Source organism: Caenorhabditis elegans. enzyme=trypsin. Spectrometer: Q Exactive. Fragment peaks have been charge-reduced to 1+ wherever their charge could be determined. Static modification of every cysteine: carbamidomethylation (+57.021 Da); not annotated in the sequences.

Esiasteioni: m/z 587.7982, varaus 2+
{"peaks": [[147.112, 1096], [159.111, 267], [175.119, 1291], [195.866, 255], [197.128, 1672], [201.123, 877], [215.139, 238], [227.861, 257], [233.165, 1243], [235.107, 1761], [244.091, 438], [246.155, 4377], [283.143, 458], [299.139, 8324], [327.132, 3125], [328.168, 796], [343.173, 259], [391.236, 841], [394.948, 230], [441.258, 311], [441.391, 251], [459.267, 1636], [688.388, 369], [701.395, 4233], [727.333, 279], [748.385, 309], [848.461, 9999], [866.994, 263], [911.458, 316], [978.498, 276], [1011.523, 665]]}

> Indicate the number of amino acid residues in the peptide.
The peptide has 9 residues.

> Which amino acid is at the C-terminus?
Arginine, symbol R.

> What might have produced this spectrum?
YYFIEVNAR (confidence 99%)

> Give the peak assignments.
175.119 [y1] | 246.155 [y2] | 299.139 [a2] | 327.132 [b2] | 343.173 [y3-NH3] | 441.258 [y4-H2O] | 459.267 [y4] | 701.395 [y6] | 848.461 [y7] | 1011.523 [y8]

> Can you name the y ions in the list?
y1, y2, y4, y6, y7 and y8.

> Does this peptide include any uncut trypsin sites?
No, none.